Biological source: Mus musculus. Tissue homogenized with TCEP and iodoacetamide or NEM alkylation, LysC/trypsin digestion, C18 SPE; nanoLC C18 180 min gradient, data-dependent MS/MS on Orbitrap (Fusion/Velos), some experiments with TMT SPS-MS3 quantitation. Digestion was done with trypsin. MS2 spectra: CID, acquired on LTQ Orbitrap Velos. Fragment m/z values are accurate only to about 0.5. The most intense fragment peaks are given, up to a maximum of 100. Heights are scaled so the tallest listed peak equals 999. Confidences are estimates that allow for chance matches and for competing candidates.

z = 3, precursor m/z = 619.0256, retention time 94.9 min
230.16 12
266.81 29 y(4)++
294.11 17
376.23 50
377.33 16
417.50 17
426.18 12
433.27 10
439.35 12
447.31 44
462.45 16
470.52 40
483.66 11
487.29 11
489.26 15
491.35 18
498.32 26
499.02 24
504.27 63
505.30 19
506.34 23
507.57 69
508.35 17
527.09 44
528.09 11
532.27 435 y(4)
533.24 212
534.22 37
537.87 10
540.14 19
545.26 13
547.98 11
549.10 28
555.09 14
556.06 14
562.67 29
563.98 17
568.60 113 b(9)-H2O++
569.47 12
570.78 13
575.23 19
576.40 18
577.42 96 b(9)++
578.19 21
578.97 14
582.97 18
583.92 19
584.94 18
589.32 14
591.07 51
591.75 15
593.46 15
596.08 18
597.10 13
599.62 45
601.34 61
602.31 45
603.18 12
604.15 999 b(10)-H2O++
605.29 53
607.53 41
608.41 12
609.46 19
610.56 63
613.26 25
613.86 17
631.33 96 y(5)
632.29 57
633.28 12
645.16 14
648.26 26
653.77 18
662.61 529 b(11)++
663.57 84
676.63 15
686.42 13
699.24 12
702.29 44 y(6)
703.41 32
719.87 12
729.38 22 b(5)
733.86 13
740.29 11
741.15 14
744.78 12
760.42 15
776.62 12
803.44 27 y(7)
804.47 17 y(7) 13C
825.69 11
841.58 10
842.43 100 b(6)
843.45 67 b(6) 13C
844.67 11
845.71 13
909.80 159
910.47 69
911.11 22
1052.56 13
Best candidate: (tmt)-VGLDDLPLTAVPPYR, good
Mods: a TMT 6/10/11-plex tag on the N-terminus
Chemical formula: C83[13C]4H140N19[15N]O24
Monoisotopic mass: 1854.0454 Da
Intensity explained: 52%
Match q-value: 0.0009
Measured neutral mass: 1854.055 Da
Order taken from the database: V1-D5, P7-L8, P12-R15